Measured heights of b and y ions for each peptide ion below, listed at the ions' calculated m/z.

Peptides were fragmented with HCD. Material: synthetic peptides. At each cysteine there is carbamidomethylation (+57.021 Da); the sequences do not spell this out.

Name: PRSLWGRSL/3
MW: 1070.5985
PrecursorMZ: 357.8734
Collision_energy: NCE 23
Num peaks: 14
132.10 10 y1
171.10 40 b3++
219.13 10 y2
227.64 50 b4++
254.16 50 b2
309.67 60 y5++
320.68 170 b5++
341.19 160 b3
375.24 20 y3
432.26 999 y4
454.28 539 b4
470.76 20 b8++
487.78 70 y8++
618.34 380 y5

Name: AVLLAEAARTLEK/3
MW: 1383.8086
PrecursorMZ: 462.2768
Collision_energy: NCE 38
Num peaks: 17
147.11 260 y1
171.11 519 b2
276.16 80 y2
284.20 80 b3
389.24 40 y3
394.73 80 y7++
459.26 130 y8++
490.29 20 y4
494.77 290 y9++
551.32 180 y10++
607.86 50 y11++
646.39 50 y5
717.43 200 y6
788.46 529 y7
917.51 460 y8
988.54 999 y9
1101.63 110 y10

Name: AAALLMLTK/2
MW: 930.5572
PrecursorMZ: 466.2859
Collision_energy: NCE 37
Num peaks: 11
143.08 999 b2
147.11 210 y1
214.12 430 b3
248.16 589 y2
327.20 40 b4
361.24 400 y3
492.29 410 y4
605.37 440 y5
718.45 180 y6
789.49 200 y7
860.53 40 y8